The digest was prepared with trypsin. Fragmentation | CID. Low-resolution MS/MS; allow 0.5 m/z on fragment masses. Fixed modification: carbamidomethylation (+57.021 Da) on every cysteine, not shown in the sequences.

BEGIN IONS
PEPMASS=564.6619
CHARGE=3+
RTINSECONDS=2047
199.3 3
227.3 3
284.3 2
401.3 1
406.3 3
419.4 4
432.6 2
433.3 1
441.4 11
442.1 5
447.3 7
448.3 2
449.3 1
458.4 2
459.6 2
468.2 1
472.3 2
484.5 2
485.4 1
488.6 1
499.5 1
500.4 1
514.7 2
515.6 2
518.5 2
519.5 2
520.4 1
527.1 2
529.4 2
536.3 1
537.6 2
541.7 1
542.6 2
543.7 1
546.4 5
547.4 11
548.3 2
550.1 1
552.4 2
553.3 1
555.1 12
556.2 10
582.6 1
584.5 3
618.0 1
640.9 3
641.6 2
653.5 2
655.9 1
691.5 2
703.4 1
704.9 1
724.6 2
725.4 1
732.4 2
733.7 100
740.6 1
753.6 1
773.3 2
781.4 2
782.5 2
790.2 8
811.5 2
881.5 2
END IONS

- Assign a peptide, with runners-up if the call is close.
  IIGQLEEQGAPAKLPK
Confidence: 0.99
Alternatives: none close

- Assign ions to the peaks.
  a2+ 199.3
b3+ 284.3
y11++ 584.5
y12++ 640.9
y14++ 733.7
y15++ 790.2

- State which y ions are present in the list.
  y11, y12, y14 and y15.

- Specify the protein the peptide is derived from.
  CBM20 domain-containing protein (CHLRE_17g719900v5, A0A2K3CQ83), residues 563 to 578.